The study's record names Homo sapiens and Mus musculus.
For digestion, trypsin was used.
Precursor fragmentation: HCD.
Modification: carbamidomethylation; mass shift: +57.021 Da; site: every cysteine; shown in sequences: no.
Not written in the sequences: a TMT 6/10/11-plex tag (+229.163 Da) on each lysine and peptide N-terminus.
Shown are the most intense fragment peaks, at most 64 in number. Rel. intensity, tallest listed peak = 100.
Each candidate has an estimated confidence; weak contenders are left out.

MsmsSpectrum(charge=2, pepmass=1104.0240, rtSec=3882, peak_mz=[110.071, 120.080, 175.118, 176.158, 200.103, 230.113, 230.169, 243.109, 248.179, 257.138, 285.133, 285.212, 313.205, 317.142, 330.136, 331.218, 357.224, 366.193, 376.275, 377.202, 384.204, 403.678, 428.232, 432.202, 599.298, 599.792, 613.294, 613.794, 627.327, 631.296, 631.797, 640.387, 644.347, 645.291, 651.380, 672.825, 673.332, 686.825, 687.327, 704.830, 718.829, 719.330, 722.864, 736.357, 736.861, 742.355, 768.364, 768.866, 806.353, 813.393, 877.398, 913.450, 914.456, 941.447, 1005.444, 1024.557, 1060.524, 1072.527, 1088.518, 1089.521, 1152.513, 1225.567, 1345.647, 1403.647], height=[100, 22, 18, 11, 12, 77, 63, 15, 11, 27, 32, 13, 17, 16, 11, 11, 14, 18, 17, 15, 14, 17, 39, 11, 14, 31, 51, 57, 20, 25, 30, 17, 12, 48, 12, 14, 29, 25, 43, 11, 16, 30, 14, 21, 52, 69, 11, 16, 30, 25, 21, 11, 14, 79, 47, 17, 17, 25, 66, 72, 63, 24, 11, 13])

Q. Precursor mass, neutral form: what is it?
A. By the relation M = (m/z − 1.00728) × 2, M is 2206.033 Da.

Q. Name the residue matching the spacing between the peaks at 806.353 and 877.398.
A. For a gap of 71.045, the match is alanine (A), with residue mass 71.037.

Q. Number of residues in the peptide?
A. 17 residues in total.

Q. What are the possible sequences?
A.
1. M(+15.99)DQADAQFHFVLNQSPN | 0.99

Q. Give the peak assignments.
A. imm H (110.071); imm F (120.080); y2 (230.113); whole tag (230.169); y3 (317.142); b1 (377.202); int(HFV) (384.204); b2-CH4SO (428.232); int(FHF) (432.202); b4-CH4SO (627.327); b9^2 (645.291); b10^2 (718.829); b5-CH4SO (742.355); b11^2 (768.364); b11^2 iso1 (768.866); b5 (806.353); b6-CH4SO (813.393); b6 (877.398); b7-CH4SO (941.447); b7 (1005.444); b8-CH4SO (1088.518); b8-CH4SO iso1 (1089.521); b8 (1152.513)

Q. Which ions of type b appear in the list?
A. b1, b5, b6, b7, b8, b9, b10 and b11.

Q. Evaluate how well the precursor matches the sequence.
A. The calculated m/z is 1104.0231, so the error is +0.8 ppm.

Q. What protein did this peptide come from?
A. RNA polymerase-associated protein CTR9 homolog (CTR9, Q6PD62, Homo sapiens), residues 145 to 161 (not unique: other genes encoding it, 1).